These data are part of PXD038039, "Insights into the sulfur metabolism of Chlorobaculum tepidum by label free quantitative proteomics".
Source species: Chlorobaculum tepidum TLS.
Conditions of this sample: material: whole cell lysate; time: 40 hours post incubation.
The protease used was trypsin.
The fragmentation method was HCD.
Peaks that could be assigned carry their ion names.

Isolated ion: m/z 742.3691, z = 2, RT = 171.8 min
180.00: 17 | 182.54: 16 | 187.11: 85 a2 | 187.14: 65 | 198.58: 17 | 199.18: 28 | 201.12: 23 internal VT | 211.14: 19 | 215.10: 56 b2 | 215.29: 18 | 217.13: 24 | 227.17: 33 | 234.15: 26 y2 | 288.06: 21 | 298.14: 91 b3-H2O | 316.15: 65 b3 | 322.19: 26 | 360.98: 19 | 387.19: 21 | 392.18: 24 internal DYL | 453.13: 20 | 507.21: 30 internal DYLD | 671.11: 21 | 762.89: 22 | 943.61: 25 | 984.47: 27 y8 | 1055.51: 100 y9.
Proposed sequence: DVTIADYLDMISK
Match probability: 90%
Modified residues: none; Formula: C65H106N14O23S; Monoisotopic mass: 1482.7276 Da; Precursor mass error: -2.7 ppm; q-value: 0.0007; From protein: Isoprenyl synthetase (CT0256, Q8KFR6); Protein positions: 165-177